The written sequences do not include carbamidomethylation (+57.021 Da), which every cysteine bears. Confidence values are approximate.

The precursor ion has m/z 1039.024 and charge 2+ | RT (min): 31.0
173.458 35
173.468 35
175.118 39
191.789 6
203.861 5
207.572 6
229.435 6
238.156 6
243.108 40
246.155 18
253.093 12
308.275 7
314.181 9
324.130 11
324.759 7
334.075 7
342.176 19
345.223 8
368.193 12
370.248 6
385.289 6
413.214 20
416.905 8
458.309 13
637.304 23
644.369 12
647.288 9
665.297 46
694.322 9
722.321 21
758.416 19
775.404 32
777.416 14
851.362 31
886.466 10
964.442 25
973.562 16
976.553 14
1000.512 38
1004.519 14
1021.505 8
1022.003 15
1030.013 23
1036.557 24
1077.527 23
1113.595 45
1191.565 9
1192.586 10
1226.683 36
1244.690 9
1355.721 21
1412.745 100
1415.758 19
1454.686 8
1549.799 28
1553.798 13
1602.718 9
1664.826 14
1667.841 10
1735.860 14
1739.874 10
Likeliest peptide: GGQVADHGEILNQNGELVAR
Match probability: 99%
Chemical formula: C86H141N29O31; Calculated mass: 2076.0348 Da; Explained intensity: 70%; Bond coverage: 16 of 19; Observed mass: 2076.033 Da
Peak annotations:
ion	m/z
y13	1412.745
b7	665.297
y10	1113.595
b3	243.108
y1	175.118
y9	1000.512
y11	1226.683
y14²⁺	775.404
b9	851.362
y14	1549.799
b10	964.442
precursor-H2O²⁺	1030.013
b11	1077.527
a7	637.304
y12	1355.721
b8	722.321
b5	413.214
y7	758.416
b4	342.176
y2	246.155
y15	1664.826
y16	1735.860
y4	458.309
y6	644.369
internal-DH	253.093
internal-ADH	324.130
y8	886.466
b16-NH3	1602.718
a8	694.322
b12	1191.565
b7-H2O	647.288
a4	314.181
y3	345.223

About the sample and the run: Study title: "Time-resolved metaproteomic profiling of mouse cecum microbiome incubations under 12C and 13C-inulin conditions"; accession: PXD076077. Enzyme used for proteolysis: trypsin. Recorded with HCD fragmentation (instrument: Orbitrap Fusion).